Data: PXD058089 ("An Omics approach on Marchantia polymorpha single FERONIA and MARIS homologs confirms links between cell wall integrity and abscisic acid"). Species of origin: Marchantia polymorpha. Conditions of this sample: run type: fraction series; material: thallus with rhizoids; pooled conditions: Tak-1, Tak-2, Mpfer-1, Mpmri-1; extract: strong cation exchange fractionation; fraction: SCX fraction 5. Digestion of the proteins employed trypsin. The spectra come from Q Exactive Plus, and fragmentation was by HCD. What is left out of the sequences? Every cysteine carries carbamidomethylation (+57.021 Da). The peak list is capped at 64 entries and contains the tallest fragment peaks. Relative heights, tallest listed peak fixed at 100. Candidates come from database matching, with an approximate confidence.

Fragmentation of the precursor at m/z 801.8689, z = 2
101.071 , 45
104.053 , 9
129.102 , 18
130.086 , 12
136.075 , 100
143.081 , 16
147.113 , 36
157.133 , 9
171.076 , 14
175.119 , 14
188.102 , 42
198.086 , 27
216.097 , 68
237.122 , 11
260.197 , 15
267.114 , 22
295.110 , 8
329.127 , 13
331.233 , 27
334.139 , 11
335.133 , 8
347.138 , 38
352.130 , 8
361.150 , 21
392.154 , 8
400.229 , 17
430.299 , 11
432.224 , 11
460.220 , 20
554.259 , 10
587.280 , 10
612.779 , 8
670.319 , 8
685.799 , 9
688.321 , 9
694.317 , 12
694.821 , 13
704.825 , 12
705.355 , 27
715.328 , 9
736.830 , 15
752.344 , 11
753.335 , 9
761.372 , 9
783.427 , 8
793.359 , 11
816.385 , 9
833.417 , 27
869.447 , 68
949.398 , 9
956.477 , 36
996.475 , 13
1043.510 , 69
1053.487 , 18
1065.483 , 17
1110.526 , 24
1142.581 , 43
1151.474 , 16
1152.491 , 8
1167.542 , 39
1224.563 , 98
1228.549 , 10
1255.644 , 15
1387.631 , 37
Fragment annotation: 101.071 is immonium Q, 129.102 is y(1)-H2O, 130.086 is y(1)-NH3, 136.075 is immonium Y, 147.113 is y(1), 188.102 is a(2), 198.086 is b(2)-H2O, 216.097 is b(2), 260.197 is y(2), 331.233 is y(3), 335.133 is internal-YGGG, 361.150 is b(3)-H2O, 430.299 is y(4), 612.779 is y(12)++, 685.799 is y(13)-NH3++, 688.321 is y(6)-NH3, 694.317 is y(13)++, 694.821 is y(13)++ isotope, 705.355 is y(6), 793.359 is p-NH3++, 816.385 is y(7)-NH3, 833.417 is y(7), 996.475 is y(8), 1053.487 is y(9), 1110.526 is y(10), 1167.542 is y(11), 1224.563 is y(12), 1387.631 is y(13)
Plausible peptides:
- NTYGGGGYQCDVALK (probable)
Modified residues: only the fixed ones; Error: +5.5 ppm; Intensity explained: 56%; Bond coverage: 12 of 14; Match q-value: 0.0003; Observed mass: 1601.723 Da
Probably co-isolated: MSQIVSSPPNTGEVR, charge 2, m/z 801.40; its peaks: 175.119 is y(1), 347.138 is b(3), 460.220 is b(4), 869.447 is y(8), 956.477 is y(9), 1043.510 is y(10), 1142.581 is y(11)